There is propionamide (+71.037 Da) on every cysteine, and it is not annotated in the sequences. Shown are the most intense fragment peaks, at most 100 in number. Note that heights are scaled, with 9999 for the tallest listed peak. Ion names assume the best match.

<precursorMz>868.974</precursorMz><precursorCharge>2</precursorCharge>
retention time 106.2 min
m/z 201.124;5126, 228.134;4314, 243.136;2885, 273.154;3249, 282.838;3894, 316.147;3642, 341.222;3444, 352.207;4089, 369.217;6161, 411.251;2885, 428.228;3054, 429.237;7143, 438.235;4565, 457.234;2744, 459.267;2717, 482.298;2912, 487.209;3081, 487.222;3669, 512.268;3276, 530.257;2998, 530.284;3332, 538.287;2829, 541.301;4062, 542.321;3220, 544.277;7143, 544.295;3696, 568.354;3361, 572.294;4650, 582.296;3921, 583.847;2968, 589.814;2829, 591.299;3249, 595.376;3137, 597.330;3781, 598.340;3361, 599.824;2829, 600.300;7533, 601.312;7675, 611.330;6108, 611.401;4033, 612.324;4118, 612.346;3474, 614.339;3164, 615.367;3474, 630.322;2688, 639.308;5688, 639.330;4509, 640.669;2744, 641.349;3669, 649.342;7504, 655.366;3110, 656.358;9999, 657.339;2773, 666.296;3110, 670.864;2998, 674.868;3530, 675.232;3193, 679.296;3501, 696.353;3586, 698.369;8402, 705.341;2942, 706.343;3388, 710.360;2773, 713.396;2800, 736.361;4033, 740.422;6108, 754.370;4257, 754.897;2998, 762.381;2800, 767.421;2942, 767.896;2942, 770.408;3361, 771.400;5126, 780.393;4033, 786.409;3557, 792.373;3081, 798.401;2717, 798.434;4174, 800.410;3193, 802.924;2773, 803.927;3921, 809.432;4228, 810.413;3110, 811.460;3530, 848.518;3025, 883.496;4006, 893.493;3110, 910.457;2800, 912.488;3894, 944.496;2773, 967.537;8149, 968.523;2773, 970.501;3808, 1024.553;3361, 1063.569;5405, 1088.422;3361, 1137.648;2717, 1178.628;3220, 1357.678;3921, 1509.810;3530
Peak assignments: no ion series assigned
Call: no peptide assigned

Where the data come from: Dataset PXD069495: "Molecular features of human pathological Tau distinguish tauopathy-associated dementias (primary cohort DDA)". Organism of origin: Homo sapiens. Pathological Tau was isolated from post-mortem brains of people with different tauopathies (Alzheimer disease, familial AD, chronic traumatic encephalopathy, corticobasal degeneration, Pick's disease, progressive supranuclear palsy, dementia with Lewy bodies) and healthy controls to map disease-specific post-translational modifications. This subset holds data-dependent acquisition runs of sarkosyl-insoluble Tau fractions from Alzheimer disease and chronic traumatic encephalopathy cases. Experimental condition: material: cerebral cortex; clinical group: Alzheimer disease; extract: sarkosyl-insoluble fraction. The proteins underwent trypsin digestion. Acquisition instrument: timsTOF Pro.